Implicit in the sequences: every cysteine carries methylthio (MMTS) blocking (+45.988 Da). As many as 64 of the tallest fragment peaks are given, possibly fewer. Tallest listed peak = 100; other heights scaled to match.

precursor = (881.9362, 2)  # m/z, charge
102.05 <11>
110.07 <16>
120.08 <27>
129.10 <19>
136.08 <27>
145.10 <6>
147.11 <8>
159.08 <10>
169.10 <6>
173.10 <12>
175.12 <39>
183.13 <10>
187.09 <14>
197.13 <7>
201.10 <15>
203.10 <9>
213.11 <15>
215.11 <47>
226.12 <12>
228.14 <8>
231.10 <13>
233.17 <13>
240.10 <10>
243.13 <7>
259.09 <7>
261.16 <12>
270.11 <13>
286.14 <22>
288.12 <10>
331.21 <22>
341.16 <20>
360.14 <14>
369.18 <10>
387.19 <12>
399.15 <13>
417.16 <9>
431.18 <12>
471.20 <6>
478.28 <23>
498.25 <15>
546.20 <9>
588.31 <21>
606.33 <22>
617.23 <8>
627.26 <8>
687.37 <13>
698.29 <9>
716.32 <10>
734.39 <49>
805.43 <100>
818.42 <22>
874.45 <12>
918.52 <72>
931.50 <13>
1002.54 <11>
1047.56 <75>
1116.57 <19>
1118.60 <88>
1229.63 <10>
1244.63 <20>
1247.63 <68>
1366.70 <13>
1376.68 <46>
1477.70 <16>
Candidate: VDATEEAELAQQFGVR - 99%
Modifications: none; Theoretical neutral mass: 1761.8533 Da; Explained intensity: 61%; Cleavages seen: 12 of 15; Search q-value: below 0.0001; Organism: Gallus gallus
Labelled peaks:
  102.05 immonium E
  120.08 immonium F
  175.12 y1
  203.10 int(TE-CO)
  231.10 int(TE)
  286.14 b3
  331.21 y3
  360.14 int(TEE)
  369.18 b4-H2O
  387.19 b4
  417.16 int(DATE)
  431.18 int(ATEE)
  478.28 y4
  606.33 y5
  627.26 b6-H2O
  698.29 b7-H2O
  716.32 b7
  734.39 y6
  805.43 y7
  918.52 y8
  1047.56 y9
  1118.60 y10
  1229.63 y11-H2O
  1247.63 y11
  1376.68 y12
  1477.70 y13

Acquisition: Organism of origin: Gallus gallus. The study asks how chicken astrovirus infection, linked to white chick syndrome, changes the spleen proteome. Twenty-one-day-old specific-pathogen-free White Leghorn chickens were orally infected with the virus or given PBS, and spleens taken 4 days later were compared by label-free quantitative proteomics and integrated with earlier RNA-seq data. Experimental condition: strain: specific-pathogen-free White Leghorn; material: spleen; time: 4 days post-infection. The sample was digested using trypsin. Run on Q Exactive.